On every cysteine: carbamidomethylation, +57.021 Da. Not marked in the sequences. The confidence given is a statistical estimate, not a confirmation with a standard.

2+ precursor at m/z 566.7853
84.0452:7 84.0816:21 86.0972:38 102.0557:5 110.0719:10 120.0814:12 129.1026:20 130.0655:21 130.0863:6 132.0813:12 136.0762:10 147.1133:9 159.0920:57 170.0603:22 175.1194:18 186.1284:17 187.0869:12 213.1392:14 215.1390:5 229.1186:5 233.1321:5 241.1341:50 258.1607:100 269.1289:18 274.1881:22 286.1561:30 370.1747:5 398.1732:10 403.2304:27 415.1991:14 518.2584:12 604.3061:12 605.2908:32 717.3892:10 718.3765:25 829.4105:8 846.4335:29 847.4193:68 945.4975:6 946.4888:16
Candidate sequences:
1. WVEISN(deam)EVR | 0.99
Error: +0.0 ppm
Share of listed intensity explained: 59%
Bonds covered: 8 of 8
Species: Homo sapiens
Observed mass: 1131.556 Da
Order not shown by the fragments: none
Matched peaks:
- 84.0452: E-H2O immonium
- 86.0972: L/I immonium
- 102.0557: E immonium
- 159.0920: W immonium
- 175.1194: y1+
- 229.1186: internal-VE
- 258.1607: a2+
- 274.1881: y2+
- 286.1561: b2+
- 403.2304: y3+
- 415.1991: b3+
- 518.2584: y4+
- 605.2908: y5+
- 718.3765: y6+
- 829.4105: y7-H2O+
- 847.4193: y7+
- 946.4888: y8+

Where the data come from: Sample: Homo sapiens. Sample conditions: treatment: SP1 motif DNA; method: label-free; digestion: trypsin and LysC. Digestion: trypsin. Fragmentation type: HCD.